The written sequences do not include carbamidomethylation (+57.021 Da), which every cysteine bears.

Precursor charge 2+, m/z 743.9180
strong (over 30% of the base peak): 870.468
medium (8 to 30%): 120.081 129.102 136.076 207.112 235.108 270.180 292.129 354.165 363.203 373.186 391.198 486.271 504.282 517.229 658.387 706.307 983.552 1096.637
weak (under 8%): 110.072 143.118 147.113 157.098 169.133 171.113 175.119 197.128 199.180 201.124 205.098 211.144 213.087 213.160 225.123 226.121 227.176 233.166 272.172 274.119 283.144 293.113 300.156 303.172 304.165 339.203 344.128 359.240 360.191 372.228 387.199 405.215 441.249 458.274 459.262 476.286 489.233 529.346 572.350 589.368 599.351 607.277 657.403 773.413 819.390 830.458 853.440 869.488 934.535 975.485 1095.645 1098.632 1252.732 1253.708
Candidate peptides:
#1 SFGVLIPDQ[Deamidated]GIALR (secure, 98%)
Modified residues: deamidation on Q9 | Chemical formula: C68H111N17O20 | Monoisotopic mass: 1485.8191 Da | Matched intensity: 75% | Bonds covered: 10 of 13 | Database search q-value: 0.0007 | From protein: 2-Cys peroxiredoxin BAS1, chloroplastic (LOC100842398, I1IXL1) | Residues: 176-189 | Taxon: Brachypodium distachyon | Stretches of unproven order: S1-F2, G10-I11, A12-L13
Ions assigned: 120.081 = imm F | 129.102 = GV-CO internal | 143.118 = GI-CO internal | 157.098 = GV internal | 171.113 = GI internal | 175.119 = y1+ | 199.180 = LI-CO internal | 205.098 = FG internal | 207.112 = a2+ | 211.144 = IP internal | 213.087 = PD internal | 213.160 = VL internal | 227.176 = LI internal | 235.108 = b2+ | 270.180 = GVL internal | 274.119 = b3-H2O+ | 292.129 = b3+ | 300.156 = Q[Deamidated]GI internal | 304.165 = FGV internal | 359.240 = y3+ | 363.203 = a4+ | 373.186 = b4-H2O+ | 391.198 = b4+ | 476.286 = a5+ | 486.271 = b5-H2O+ | 504.282 = b5+ | 529.346 = y5+ | 599.351 = b6-H2O+ | 658.387 = y6+ | 773.413 = y7+ | 853.440 = y8-NH3+ | 870.468 = y8+ | 983.552 = y9+ | 1096.637 = y10+ | 1252.732 = y12+

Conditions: Organism of origin: Brachypodium distachyon. Experimental condition: material: leaf; health: healthy; extract: co-immunoprecipitation eluate, in-gel trypsin digest. The protein sample was treated with trypsin for digestion. Data were collected on Q Exactive HF. Charge deconvolution was applied to those fragments whose charge was readable.